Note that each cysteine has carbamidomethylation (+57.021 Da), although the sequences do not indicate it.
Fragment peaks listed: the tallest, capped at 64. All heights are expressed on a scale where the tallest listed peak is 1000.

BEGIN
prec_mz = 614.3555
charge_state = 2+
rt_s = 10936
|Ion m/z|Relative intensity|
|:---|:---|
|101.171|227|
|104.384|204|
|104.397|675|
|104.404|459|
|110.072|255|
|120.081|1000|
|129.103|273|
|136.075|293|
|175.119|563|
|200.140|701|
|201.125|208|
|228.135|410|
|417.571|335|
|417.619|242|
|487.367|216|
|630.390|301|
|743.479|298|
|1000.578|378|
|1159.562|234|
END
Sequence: NIDAALAGITIR
Confidence: 0.90
Mods: none | Molecular formula: C53H94N16O17 | Bonds covered: 4 of 11 | Organism: Bordetella bronchiseptica | Neutral mass: 1226.696 Da | Residues the ladder does not order: N1-I2, D3-A5, A7-I11
Labelled peaks:
- y(1)+, 175.12
- a(2)+, 200.14
- b(2)+, 228.14
- y(6)+, 630.39
- y(7)+, 743.48
- y(10)+, 1000.58

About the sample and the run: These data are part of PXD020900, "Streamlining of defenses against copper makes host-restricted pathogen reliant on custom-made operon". Biological source: Bordetella bronchiseptica. French press lysis; ultracentrifugation into soluble and insoluble fractions; short SDS-PAGE stacking, one gel slice per sample, in-gel trypsin digestion; nanoLC C18 500 mm, 170 min gradient; Q Exactive HCD top-15 DDA. Digestion was done with trypsin. Instrument used: Q Exactive.